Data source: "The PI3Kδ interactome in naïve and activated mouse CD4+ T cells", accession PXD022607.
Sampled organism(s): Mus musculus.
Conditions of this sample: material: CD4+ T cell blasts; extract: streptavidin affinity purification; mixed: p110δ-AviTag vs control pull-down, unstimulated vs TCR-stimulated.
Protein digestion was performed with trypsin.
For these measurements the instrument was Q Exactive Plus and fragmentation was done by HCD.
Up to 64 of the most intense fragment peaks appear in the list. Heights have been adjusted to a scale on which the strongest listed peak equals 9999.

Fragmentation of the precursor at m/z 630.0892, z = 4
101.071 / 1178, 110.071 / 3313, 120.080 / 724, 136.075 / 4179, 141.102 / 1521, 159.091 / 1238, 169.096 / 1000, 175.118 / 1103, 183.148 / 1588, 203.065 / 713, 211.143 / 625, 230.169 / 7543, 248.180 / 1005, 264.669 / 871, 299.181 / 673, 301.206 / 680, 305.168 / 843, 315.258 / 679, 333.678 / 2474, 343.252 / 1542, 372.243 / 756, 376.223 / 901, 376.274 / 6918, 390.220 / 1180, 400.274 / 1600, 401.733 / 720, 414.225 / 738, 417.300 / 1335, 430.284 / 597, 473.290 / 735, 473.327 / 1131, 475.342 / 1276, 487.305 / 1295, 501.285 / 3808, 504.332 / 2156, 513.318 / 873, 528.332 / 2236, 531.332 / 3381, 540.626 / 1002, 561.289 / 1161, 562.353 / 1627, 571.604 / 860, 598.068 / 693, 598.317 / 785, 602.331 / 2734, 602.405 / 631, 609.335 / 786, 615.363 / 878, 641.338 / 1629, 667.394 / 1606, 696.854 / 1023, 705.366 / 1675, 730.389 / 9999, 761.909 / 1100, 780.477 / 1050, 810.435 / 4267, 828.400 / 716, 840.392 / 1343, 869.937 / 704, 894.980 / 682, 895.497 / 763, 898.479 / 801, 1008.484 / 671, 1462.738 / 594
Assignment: (tmt)-LGQSDPAPLQHQVDIYQK(tmt) plus a sodium ion in place of a proton (+21.982 Da), site not determined
Probability: 90%
Next best: nothing close
Neutral mass: 2516.328 Da
Peak annotations: 730.389 = b5, 230.169 = cleaved tag, 376.274 = y1, 810.435 = y11++, 136.075 = immonium Y, 110.071 = immonium H, 528.332 = b3, 504.332 = y2, 705.366 = y9++, 641.338 = y8++, 667.394 = y3, 400.274 = b2, 183.148 = internal-PL-CO, 343.252 = b1, 141.102 = internal-PA-CO, 487.305 = y2-NH3, 101.071 = immonium Q, 761.909 = y10++, 780.477 = y4, 696.854 = y9-NH3++, 540.626 = y11+++, 169.096 = internal-PA, 615.363 = b4, 898.479 = b7, 203.065 = internal-SD, 315.258 = a1, 211.143 = internal-PL